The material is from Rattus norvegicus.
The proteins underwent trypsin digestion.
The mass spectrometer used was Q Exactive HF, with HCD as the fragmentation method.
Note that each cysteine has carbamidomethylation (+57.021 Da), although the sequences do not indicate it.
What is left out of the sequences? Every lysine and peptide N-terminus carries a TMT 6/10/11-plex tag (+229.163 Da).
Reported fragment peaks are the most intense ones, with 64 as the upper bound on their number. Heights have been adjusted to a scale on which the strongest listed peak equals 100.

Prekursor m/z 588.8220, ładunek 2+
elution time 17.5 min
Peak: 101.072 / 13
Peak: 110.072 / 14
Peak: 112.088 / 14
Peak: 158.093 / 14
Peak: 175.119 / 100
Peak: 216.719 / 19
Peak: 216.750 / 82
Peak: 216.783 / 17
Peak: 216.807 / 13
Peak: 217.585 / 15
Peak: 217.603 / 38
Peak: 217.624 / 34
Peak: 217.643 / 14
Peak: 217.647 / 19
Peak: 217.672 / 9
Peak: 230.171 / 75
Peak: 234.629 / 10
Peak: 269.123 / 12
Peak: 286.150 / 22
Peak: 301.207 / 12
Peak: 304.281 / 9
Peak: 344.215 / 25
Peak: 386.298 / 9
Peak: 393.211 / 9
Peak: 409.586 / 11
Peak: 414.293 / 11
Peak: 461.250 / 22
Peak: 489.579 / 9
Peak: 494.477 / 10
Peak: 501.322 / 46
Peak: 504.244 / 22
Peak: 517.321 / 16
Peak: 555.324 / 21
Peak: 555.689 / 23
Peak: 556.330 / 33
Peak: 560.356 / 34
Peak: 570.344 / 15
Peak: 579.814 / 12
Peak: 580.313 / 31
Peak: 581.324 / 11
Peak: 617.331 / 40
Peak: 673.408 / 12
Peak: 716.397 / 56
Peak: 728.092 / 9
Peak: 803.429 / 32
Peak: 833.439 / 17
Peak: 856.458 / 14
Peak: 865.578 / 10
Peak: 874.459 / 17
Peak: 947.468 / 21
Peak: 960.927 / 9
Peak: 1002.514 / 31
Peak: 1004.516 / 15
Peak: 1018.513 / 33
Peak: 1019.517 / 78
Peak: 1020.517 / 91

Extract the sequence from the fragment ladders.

The neutral mass of the precursor (m/z 588.8220, 2+) is 1175.629 Da.

y ladder, starting at 19.018 for water plus a proton, read from the C-terminus:
y1 175.119: +156.101 = R
y? 461.250: +286.131 = a gap, not read here
y? 673.408: +212.158 = a gap (could be L/I + V, in either order)
y? 833.439: +160.031 = C(+57.02)
Mass difference, last y ion to MH+: 343.20 = N with the terminal +229.16

b series, read from the N-terminus, beginning at a proton (1.007):
b1 344.215: +343.208 = N with the terminal +229.16
b2 504.244: +160.029 = C(+57.02)
b3 617.331: +113.087 = L/I
b4 716.397: +99.066 = V
b5 803.429: +87.032 = S
b6 874.459: +71.030 = A
b7 1002.514: +128.055 = Q
Gap from the last b ion to MH+ - H2O: 156.11 = R

The peptide matched here is NCLVSAQR; its mass is calculated as 1175.628 Da. The mass differences alone cannot distinguish L from I.

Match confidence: confident, 99%
Interpreted peaks:
y1: 175.119
y4: 461.250
y6: 673.408
y7: 833.439
b1: 344.215
b2: 504.244
b3: 617.331
b4: 716.397
b5: 803.429
b6: 874.459
b7: 1002.514
y1-NH3: 158.093
y2-NH3: 286.150
b6-H2O: 856.458
parent-H2O++: 579.814
parent-NH3++: 580.313
imm. Q: 101.072
imm. R-NH3: 112.088
cleaved tag: 230.171